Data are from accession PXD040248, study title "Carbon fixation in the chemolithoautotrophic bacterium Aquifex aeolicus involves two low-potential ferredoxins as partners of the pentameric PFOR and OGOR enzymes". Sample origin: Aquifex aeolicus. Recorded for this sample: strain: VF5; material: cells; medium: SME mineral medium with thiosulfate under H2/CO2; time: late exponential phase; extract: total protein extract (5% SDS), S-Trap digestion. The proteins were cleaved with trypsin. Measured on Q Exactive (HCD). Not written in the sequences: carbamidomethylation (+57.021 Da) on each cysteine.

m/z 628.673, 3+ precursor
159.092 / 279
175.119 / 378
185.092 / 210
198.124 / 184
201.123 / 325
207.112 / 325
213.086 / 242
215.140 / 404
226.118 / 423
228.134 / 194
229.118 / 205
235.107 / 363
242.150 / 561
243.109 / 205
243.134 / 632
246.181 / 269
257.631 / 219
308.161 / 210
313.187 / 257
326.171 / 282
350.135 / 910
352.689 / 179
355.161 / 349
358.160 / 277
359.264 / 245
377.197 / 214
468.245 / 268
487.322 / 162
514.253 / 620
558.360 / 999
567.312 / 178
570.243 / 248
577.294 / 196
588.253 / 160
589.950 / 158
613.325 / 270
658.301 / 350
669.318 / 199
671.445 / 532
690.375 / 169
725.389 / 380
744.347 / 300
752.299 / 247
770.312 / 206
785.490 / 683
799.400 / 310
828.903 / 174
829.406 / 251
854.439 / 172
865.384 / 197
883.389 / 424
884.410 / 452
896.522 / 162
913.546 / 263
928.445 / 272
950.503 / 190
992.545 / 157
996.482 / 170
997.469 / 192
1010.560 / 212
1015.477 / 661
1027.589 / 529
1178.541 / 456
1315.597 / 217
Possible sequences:
1) ETLEDVGINQNLAQLVK: 99%
Modifications: none | Elemental formula: C81H138N22O29 | Matched intensity: 29% | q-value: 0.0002 | Organism: Aquifex aeolicus | Order not shown by the fragments: E1-D5, V6-G7, V16-K17
Peak identities: y2 = 246.181, y3 = 359.264, y4 = 487.322, y5 = 558.360, y6 = 671.445, y7 = 785.490, y8 = 913.546, y9 = 1027.589, b5 = 588.253, b7 = 744.347, y8-17 = 896.522, y9-17 = 1010.560, b2-18 = 213.086, b3-18 = 326.171, b5-18 = 570.243, int. LAQ = 313.187, int. LED = 358.160